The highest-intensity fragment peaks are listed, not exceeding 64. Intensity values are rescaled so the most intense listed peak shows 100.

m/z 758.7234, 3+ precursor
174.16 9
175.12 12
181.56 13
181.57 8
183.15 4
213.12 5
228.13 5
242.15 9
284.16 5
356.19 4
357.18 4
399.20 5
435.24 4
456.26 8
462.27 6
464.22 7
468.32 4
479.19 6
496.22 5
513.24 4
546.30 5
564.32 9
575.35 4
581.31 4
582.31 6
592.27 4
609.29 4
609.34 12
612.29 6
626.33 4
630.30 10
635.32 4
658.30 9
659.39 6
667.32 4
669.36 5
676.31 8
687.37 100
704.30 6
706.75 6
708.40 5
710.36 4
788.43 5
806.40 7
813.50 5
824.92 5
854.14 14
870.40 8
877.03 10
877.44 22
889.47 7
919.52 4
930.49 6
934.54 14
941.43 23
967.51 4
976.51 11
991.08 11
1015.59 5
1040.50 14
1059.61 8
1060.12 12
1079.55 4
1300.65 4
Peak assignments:
y1: 175.12
y3: 435.24
y4: 582.31
y5: 710.36
y6: 870.40
y7: 941.43
y8: 1040.50
y13^2+: 824.92
b2: 228.13
b5: 513.24
b6: 626.33
y6-CH4SO: 806.40
y7-CH4SO: 877.44
y8-CH4SO: 976.51
b5-NH3: 496.22
Candidates:
* LNNNGIPINNK(ac)VAC(cam)QFIM(ox)R	firm, 99%
Theoretical neutral mass: 2273.1409 Da; Error: +3.3 ppm; Explained intensity: 24%; Bonds covered: 10 of 18; Observed mass: 2273.148 Da

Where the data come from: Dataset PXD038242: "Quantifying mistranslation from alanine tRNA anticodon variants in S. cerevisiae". Sample from Saccharomyces cerevisiae. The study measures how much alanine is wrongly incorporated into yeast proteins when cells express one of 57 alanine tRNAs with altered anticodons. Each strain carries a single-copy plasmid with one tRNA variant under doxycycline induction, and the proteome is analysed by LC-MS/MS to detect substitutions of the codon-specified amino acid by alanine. Proteins were proteolysed with trypsin. MS2 spectra: HCD, acquired on Orbitrap Eclipse.